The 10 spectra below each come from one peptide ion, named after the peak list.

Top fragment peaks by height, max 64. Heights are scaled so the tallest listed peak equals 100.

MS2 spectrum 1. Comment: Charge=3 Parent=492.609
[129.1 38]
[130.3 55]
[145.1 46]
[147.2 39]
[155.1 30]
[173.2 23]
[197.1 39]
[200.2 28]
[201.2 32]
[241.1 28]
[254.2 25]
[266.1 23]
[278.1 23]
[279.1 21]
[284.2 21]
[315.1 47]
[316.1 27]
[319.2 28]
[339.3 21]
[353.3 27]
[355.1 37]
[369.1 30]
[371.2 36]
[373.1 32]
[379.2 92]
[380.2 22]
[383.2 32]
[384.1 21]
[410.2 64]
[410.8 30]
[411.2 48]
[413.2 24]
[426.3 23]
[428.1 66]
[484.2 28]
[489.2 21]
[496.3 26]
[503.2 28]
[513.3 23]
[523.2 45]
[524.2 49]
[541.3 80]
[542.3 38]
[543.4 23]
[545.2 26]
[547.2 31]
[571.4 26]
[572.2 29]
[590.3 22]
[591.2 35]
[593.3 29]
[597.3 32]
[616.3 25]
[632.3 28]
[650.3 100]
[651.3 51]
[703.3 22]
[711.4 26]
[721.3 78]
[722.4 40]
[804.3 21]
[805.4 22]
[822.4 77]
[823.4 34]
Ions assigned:
650.3,y6
379.2,y3
541.3,b5
721.3,y7
822.4,y8
428.1,b4
410.2,b4-H2O
651.3,y6 isotope
315.1,b3
523.2,b5-H2O
722.4,y7 isotope
147.2,y1
129.1,y1-H2O
542.3,b5 isotope
823.4,y8 isotope
593.3,y5
200.2,b2
278.1,y2
513.3,a5
380.2,y3 isotope
Putative IDs: {"QADLLITAGTITMK": "99%"}
Calculated mass: 1474.8065 Da
Backbone bonds with an ion: 11 of 13
Protein match: NAD(P)H-quinone oxidoreductase subunit K (ndhK, Q10YT4)
Location: 83-96
Species: Trichodesmium erythraeum
Neutral mass: 1474.805 Da
Residues whose order the peaks leave open: Q1-A2, T10-I11

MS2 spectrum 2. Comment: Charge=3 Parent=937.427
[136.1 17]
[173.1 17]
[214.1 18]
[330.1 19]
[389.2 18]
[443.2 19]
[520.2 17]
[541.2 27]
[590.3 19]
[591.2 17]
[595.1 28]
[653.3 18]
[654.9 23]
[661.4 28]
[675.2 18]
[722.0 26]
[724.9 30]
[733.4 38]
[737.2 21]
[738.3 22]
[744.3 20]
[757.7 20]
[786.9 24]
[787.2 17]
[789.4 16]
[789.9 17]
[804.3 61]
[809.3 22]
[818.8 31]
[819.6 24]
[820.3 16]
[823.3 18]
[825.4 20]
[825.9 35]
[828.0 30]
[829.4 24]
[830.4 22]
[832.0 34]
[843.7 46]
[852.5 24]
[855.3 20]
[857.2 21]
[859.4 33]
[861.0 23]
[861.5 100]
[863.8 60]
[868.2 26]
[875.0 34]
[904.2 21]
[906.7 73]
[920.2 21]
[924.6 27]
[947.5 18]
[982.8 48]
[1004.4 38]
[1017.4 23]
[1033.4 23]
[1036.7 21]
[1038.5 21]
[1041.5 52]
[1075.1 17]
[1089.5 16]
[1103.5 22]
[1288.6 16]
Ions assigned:
804.3,y7
843.7,y16++
733.4,y6
1004.4,y9
904.2,b17++
1038.5,b9
330.1,b3-H2O
389.2,y3
675.2,b6
173.1,a2
787.2,y7-NH3
136.1,imm. Y
Putative IDs: {"VTFTPETDFSGSSSISYTVADDNNQK": "90%"}
Calculated mass: 2809.2566 Da
Backbone bonds with an ion: 7 of 25
Protein match: Hemolysin-type calcium-binding region (Tery_3470, Q10YW4)
Species: Trichodesmium erythraeum
Neutral mass: 2809.259 Da
Residues whose order the peaks leave open: V1-E6, T7-F9, G11-Y17, T18-V19, D21-N23, N24-K26

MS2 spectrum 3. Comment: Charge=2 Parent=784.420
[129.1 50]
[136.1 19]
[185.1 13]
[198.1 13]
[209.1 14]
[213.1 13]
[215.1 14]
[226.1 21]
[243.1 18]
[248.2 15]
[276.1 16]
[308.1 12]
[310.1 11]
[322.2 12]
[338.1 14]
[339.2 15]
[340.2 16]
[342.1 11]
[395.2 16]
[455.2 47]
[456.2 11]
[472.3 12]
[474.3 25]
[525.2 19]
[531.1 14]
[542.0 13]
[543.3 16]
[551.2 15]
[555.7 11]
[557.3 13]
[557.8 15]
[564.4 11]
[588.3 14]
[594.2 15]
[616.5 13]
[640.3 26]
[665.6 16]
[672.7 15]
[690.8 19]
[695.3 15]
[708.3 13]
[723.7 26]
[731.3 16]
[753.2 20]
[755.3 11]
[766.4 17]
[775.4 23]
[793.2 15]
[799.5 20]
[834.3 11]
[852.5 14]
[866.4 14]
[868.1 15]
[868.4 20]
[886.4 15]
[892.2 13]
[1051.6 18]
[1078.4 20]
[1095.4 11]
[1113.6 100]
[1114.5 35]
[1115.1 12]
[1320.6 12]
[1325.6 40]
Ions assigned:
1113.6,y10
129.1,y1-H2O
455.2,b4
1325.6,y12
1114.5,y10 isotope
474.3,y4
226.1,b2-NH3
243.1,b2
340.2,b3
886.4,y8-NH3
248.2,y2
215.1,a2
557.3,y10++
1320.6,b12
322.2,b3-H2O
456.2,b4 isotope
Putative IDs: {"KNPDPLQGEDLLTK": "99%"}
Calculated mass: 1566.8253 Da
Backbone bonds with an ion: 5 of 13
Protein match: Transcriptional regulator AbrB (Tery_1859, Q114F9)
Location: 5-18
Species: Trichodesmium erythraeum
Neutral mass: 1566.825 Da
Residues whose order the peaks leave open: K1-N2, P5-D10, T13-K14

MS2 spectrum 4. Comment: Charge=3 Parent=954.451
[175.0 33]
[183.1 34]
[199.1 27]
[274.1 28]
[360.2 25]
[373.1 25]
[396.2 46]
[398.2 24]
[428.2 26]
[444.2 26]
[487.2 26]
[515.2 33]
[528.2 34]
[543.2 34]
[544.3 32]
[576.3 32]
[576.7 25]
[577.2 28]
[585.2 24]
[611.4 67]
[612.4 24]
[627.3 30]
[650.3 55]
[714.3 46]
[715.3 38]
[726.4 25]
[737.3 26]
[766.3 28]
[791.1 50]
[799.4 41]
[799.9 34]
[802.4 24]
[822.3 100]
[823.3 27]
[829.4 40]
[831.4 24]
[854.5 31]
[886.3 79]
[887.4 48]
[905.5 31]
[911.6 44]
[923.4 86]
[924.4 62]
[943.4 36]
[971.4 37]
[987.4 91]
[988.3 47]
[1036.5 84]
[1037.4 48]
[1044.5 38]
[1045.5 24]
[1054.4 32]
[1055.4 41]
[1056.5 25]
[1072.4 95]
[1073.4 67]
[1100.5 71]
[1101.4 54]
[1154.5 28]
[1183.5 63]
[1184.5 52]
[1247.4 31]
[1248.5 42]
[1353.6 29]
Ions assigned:
1072.4,b9
987.4,y8
886.3,y7
1100.5,y9
1073.4,b9 isotope
1101.4,y9 isotope
887.4,y7 isotope
988.3,y8 isotope
714.3,y5
1055.4,b9-NH3
829.4,y6
971.4,b8
175.0,y1
1054.4,b9-H2O
1247.4,y10
1353.6,b12
444.2,y7++
373.1,b6++
1056.5,b9-NH3 isotope
585.2,b10++
Putative IDs: {"QDC(+57.02)RPSQVTPIANFFLTGDYTM(+15.99)QR": "99%"}
Calculated mass: 2860.3272 Da
Backbone bonds with an ion: 12 of 23
Protein match: Phytoene dehydrogenase (Tery_4011, Q10XJ3)
Location: 411-434
Species: Trichodesmium erythraeum
Neutral mass: 2860.331 Da
Residues whose order the peaks leave open: Q1-S6, Q7-V8, I11-A12, N13-F14, Y20-Q23

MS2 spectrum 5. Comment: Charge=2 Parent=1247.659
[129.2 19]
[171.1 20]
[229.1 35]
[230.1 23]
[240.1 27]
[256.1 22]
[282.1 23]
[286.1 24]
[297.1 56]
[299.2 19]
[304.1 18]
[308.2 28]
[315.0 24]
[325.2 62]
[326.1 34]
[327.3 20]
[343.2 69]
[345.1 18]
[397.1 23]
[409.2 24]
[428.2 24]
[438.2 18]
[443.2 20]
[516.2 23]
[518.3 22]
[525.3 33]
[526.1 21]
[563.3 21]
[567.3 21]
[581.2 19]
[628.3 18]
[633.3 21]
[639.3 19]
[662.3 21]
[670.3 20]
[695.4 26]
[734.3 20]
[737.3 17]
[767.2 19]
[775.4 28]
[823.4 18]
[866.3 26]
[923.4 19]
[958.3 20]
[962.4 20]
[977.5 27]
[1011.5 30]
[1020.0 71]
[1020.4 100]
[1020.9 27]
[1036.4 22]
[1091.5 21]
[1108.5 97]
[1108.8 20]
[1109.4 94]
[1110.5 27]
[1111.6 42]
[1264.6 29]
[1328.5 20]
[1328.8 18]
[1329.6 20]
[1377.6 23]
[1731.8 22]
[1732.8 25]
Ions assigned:
1020.4,y18++
343.2,b4
325.2,b4-H2O
525.3,a6
775.4,y6
977.5,y8
866.3,y15++
1732.8,y15 isotope
315.0,a4
286.1,b3
428.2,a5
1731.8,y15
662.3,y5
129.2,y1-H2O
438.2,b5-H2O
Putative IDs: {"ATLGIPPLPLDAEQTSDLC(+57.02)ELLK": "90%"}
Calculated mass: 2493.3036 Da
Backbone bonds with an ion: 7 of 22
Protein match: Aconitate hydratase B (Tery_0664, Q118H1)
Location: 13-35
Species: Trichodesmium erythraeum
Neutral mass: 2493.303 Da
Residues whose order the peaks leave open: A1-L3, P6-L8, P9-T15, S16-D17, C19-K23

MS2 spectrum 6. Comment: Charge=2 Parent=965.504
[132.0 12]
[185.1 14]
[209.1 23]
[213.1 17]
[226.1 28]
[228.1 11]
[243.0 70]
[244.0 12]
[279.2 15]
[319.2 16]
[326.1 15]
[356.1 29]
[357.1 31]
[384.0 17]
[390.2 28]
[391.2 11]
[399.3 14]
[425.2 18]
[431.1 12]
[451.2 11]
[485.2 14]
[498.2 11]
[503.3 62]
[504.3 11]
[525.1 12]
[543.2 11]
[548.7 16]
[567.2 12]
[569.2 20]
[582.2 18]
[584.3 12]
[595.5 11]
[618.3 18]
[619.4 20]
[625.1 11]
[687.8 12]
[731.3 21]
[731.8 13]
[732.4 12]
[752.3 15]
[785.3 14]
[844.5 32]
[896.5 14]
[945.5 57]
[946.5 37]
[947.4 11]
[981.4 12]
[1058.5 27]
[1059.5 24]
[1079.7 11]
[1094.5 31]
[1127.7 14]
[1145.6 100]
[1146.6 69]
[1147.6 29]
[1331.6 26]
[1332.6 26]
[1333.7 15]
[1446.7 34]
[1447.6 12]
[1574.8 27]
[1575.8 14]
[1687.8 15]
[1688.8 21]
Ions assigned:
1145.6,y11
243.0,b2
1146.6,y11 isotope
503.3,y5
945.5,y9
946.5,y9 isotope
844.5,y8
356.1,b3
226.1,b2-NH3
390.2,y4
1058.5,y10
1574.8,y14
1332.6,y12 isotope
1331.6,y12
731.3,y7
582.2,b5-NH3
618.3,y6
319.2,y3
1687.8,y15
485.2,b4
1127.7,y11-H2O
785.3,b6
1575.8,y14 isotope
504.3,y5 isotope
Putative IDs: {"NQIENWSLTILDIASGR": "99%"}
Calculated mass: 1928.9956 Da
Backbone bonds with an ion: 13 of 16
Protein match: Peptidase C14, caspase catalytic subunit P20 (Tery_2012, Q113R4)
Location: 159-175
Species: Trichodesmium erythraeum
Neutral mass: 1928.993 Da
Residues whose order the peaks leave open: N1-Q2, S15-R17

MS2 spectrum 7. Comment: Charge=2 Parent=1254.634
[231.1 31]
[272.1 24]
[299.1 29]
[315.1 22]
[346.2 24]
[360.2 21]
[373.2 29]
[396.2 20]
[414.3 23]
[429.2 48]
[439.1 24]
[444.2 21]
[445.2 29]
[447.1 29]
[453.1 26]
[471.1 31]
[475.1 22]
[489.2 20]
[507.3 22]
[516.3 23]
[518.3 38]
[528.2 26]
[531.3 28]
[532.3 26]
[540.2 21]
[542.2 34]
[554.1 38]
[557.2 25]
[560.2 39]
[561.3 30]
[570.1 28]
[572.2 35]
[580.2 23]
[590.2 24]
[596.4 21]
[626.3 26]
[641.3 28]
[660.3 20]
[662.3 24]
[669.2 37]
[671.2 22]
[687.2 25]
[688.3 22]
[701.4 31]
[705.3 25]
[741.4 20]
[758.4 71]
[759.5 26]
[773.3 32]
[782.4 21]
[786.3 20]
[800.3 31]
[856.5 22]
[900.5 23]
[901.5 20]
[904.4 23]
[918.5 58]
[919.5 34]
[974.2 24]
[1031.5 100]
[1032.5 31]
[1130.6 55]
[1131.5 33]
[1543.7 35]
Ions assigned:
1031.5,y10
758.4,y8
918.5,y9
1130.6,y11
1543.7,y15
572.2,b5-H2O
919.5,y9 isotope
1131.5,y11 isotope
231.1,a2
800.3,b7-H2O
471.1,b4-H2O
701.4,y7
1032.5,y10 isotope
373.2,y3
531.3,y5
626.3,y6-H2O
759.5,y8 isotope
687.2,b6-H2O
705.3,b6
590.2,b5
900.5,y9-H2O
360.2,b3
444.2,y4
741.4,y8-NH3
489.2,b4
Putative IDs: {"EETETDLFGEQVVLC(+57.02)GGLSALIK": "99%"}
Calculated mass: 2507.2465 Da
Backbone bonds with an ion: 13 of 22
Protein match: Ketol-acid reductoisomerase (NADP(+)) (ilvC, Q10WP7)
Location: 186-208
Species: Trichodesmium erythraeum
Neutral mass: 2507.253 Da
Residues whose order the peaks leave open: E1-T3, L7-F8, G9-V12, G17-L18, L21-K23

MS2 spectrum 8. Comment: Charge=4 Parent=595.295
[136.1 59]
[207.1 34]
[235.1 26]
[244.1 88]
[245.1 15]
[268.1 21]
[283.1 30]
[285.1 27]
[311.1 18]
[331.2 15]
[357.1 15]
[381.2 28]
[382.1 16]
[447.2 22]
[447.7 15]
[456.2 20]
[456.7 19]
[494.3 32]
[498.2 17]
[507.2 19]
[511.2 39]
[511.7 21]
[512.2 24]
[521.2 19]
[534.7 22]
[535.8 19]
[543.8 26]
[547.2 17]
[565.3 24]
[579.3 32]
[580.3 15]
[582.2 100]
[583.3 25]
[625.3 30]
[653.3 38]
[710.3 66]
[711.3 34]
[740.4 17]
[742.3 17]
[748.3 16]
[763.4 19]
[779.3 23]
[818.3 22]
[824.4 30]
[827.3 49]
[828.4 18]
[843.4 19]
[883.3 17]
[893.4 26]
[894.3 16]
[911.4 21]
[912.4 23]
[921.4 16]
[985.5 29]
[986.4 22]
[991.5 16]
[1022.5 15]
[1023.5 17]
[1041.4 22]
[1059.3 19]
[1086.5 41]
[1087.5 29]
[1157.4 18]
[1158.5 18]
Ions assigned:
582.2,b5
244.1,y2
710.3,b7
136.1,imm. Y
827.3,y7
1086.5,y10
511.2,b4
653.3,b6
711.3,b7 isotope
494.3,y4
579.3,y11++
625.3,a6
824.4,b8
985.5,y9
1087.5,y10 isotope
381.2,y3
285.1,b2
893.4,b17++ or b9-H2O
543.8,y10++
583.3,b5 isotope
565.3,b5-NH3
986.4,y9 isotope
1041.4,b10-NH3
268.1,b2-NH3
911.4,b9
456.2,b9++
1157.4,y11
828.4,y7 isotope
740.4,y6
Putative IDs: {"QRPEAAGNSFYATGTSM(+15.99)VLHPK": "98%"}
Calculated mass: 2377.1485 Da
Backbone bonds with an ion: 15 of 21
Protein match: Oxygen-dependent coproporphyrinogen-III oxidase (hemF, Q116P7)
Location: 93-114
Species: Trichodesmium erythraeum
Neutral mass: 2377.151 Da
Residues whose order the peaks leave open: Q1-R2, P3-E4, F10-Y11, G14-T15, M17-V18, P21-K22

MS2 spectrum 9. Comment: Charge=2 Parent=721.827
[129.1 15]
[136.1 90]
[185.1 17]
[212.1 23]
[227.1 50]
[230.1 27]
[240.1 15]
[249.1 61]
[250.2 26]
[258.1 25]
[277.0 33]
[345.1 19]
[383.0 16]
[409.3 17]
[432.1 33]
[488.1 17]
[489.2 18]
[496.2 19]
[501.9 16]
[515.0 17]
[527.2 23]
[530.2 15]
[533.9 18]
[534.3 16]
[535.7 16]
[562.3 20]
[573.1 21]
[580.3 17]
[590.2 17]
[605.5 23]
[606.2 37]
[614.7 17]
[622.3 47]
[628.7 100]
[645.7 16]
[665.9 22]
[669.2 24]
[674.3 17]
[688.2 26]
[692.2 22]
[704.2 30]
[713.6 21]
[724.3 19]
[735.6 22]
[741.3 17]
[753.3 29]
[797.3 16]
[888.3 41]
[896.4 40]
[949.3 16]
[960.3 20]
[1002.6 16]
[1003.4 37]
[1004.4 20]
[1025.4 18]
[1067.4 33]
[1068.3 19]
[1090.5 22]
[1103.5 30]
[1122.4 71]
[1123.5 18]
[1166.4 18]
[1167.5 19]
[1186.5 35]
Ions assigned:
249.1,a2
277.0,b2
1067.4,y9
605.5,b5
496.2,y4
1068.3,y9 isotope
1166.4,y10
409.3,y3
534.3,y9++
129.1,y1-H2O
Putative IDs: {"YLVDNDNLSM(+15.99)DK": "90%"}
Calculated mass: 1441.6395 Da
Backbone bonds with an ion: 5 of 11
Protein match: Transglutaminase-like (Tery_1534, Q115K9)
Location: 370-381
Species: Trichodesmium erythraeum
Neutral mass: 1441.639 Da
Residues whose order the peaks leave open: Y1-L2, D4-N5, D6-L8, M10-K12

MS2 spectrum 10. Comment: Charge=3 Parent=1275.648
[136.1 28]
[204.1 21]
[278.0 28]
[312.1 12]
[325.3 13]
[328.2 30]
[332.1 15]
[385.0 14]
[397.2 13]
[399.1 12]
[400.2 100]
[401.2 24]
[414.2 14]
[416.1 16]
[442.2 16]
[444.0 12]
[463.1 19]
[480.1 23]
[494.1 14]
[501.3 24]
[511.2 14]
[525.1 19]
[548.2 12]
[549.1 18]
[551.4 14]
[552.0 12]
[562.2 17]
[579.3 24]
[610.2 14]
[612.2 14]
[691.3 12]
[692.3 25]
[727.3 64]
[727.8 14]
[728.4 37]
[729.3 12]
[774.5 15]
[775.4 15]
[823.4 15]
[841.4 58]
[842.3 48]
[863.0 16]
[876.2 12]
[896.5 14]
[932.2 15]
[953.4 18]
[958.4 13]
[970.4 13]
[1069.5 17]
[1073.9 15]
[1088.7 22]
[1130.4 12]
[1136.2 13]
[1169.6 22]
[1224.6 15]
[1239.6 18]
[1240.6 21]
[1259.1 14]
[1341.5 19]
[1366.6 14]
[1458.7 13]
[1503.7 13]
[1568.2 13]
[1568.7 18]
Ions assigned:
400.2,y4
727.3,y7
841.4,y8
278.0,b2
136.1,imm. Y
692.3,b6
579.3,b5
501.3,y5
401.2,y4 isotope
480.1,b4
204.1,y2
463.1,b4-NH3
1239.6,y12
953.4,y9-NH3
562.2,b5-NH3
1069.5,y10
823.4,y8-H2O
970.4,y9
1130.4,b20++
Putative IDs: {"YNSDVLEAQTVAQIAEHFQNLLTAVVENPETPVGK": "90%"}
Calculated mass: 3823.9268 Da
Backbone bonds with an ion: 13 of 34
Protein match: Amino acid adenylation domain (Tery_2968, Q110E8)
Location: 403-437
Species: Trichodesmium erythraeum
Neutral mass: 3823.922 Da
Residues whose order the peaks leave open: Y1-N2, S3-D4, E7-N20, L21-T23, A24-V25, P29-E30, P32-V33, G34-K35

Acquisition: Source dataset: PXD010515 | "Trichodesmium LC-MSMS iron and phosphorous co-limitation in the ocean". Sample source (organism): Trichodesmium erythraeum IMS101. Experimental condition: strain: IMS101. Digest: trypsin. Measured on Orbitrap Fusion. MS2 resolution: low (0.5 m/z tolerance).